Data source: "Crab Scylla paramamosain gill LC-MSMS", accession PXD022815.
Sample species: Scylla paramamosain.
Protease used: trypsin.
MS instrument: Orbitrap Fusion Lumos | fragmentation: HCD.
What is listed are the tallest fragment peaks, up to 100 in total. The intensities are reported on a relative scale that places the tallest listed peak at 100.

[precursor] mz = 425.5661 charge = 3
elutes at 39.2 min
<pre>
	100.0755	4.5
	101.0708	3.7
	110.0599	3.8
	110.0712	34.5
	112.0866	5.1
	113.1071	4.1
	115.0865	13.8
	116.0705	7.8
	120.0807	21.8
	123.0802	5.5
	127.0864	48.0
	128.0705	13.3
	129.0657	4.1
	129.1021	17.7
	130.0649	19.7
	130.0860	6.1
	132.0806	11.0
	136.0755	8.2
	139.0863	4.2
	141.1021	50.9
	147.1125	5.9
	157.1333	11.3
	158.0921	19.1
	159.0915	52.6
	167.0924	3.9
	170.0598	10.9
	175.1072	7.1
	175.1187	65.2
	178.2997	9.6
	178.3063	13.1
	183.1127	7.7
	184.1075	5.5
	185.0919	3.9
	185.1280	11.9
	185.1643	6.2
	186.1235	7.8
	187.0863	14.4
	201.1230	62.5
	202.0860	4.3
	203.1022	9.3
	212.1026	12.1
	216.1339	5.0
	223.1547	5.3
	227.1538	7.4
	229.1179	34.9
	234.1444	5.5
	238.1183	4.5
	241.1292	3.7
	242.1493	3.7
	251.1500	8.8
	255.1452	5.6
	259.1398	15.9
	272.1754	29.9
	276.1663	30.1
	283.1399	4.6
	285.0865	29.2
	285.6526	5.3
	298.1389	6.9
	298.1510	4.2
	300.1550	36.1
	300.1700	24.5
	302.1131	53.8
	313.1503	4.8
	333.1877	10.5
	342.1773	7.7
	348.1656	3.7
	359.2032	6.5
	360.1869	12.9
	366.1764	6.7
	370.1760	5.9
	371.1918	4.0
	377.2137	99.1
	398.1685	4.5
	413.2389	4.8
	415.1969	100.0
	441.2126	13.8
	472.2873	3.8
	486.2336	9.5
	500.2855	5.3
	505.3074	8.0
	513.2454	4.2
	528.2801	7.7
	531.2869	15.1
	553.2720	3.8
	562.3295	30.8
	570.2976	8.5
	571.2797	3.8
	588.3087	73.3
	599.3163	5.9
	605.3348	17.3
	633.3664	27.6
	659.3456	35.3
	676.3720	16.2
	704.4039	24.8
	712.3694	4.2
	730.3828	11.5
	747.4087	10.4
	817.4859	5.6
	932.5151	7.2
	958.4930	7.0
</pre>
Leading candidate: LWDLAAGK[Carbamyl]TTR
Probability correct: 0.90
Next best: n/a
Formula: C56H91N17O17
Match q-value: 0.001
Protein: Small ribosomal subunit protein RACK1 (O3P69_009504, A0A068CA57)
Location: 89-99
Taxon: Scylla paramamosain
Stretches of unproven order: L1-W2, G7-K8
Fragment assignments: 175.1187 y1, 276.1663 y2, 377.2137 y3, 605.3348 y5, 676.3720 y6, 747.4087 y7, 300.1700 b2, 415.1969 b3, 528.2801 b4, 599.3163 b5, 158.0921 y1-17, 259.1398 y2-17, 359.2032 y3-18, 360.1869 y3-17, 531.2869 y4-17, 588.3087 y5-17, 659.3456 y6-17, 730.3828 y7-17, 958.4930 y9-17, 272.1754 a2, 500.2855 a4, 101.0708 AG-28 internal, 129.0657 AG internal, 157.1333 LA-28 internal, 175.1072 TT-28 internal, 185.0919 TT-18 internal, 185.1280 LA internal, 201.1230 DL-28 internal, 203.1022 TT internal, 229.1179 DL internal, 300.1550 DLA internal, 302.1131 WD internal, 371.1918 DLAA internal, 486.2336 WDLA internal, 112.0866 imm(R-17), 159.0915 imm(W)